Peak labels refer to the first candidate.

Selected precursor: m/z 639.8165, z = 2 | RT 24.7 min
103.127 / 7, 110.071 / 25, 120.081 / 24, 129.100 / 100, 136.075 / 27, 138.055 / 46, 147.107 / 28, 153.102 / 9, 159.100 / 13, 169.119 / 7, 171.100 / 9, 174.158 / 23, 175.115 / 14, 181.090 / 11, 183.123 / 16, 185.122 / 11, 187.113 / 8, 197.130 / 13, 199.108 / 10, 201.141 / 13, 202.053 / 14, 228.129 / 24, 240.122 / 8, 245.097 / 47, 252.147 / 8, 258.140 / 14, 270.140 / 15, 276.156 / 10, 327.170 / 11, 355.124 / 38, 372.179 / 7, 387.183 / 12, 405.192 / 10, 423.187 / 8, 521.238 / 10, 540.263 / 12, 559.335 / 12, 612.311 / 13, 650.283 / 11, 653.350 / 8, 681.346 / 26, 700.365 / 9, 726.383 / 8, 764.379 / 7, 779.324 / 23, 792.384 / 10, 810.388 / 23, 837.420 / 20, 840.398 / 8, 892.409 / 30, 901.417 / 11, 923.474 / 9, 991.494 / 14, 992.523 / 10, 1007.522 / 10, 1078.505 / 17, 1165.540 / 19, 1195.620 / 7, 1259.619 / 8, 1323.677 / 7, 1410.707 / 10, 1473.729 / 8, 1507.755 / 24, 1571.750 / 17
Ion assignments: 270.140 -> b3-H2O, 521.238 -> y4, 650.283 -> y5, 779.324 -> y6, 892.409 -> y7, 991.494 -> y8, 1078.505 -> y9, 1165.540 -> y10
Proposed peptide: ISSVIEEMQDK, 0.90
Mods: none
Formula: C53H91N13O21S
Monoisotopic mass: 1277.6173 Da
Error: +0.9 ppm
Cleavages seen: 7 of 10
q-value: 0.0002
Residues whose order the peaks leave open: M8-K11

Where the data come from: The sample was digested using trypsin.